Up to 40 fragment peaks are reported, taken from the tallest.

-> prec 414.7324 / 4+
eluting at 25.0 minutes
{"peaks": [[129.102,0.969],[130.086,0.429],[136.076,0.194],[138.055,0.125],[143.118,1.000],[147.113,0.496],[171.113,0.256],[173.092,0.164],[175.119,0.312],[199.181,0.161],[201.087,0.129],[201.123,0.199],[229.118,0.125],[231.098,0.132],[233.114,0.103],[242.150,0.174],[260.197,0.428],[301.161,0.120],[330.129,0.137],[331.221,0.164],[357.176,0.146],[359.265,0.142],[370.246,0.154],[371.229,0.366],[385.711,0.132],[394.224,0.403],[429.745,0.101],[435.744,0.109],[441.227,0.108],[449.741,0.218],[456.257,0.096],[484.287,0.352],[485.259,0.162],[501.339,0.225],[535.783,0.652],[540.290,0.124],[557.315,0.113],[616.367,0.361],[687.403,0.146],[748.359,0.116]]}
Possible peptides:
- LKDREQQAADLQLK	99%
PTMs: none | Elemental formula: C70H122N22O24 | Monoisotopic mass: 1654.9002 Da | Mass error: +0.2 ppm | Share of listed intensity explained: 43% | Source protein: Early endosome antigen 1 (eea1, A0A8C4NWS6) | Residues: 437-450 | Species: Dicentrarchus labrax | Residues the ladder does not order: L1-Q6, L11-Q12
Ions assigned: 129.102 y1-18; 130.086 y1-17; 147.113 y1; 260.197 y2; 357.176 internal-DLQ; 370.246 y3-18; 371.229 y3-17; 385.711 b6(2+); 441.227 b7-17(2+); 449.741 b7(2+); 485.259 b8(2+); 501.339 y4; 616.367 y5; 687.403 y6

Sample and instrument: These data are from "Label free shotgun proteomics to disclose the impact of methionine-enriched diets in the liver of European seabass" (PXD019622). Source organism: Dicentrarchus labrax. Recorded for this sample: material: liver; time: 85 days of feeding. Proteolysis: trypsin. Spectrometer: Q Exactive.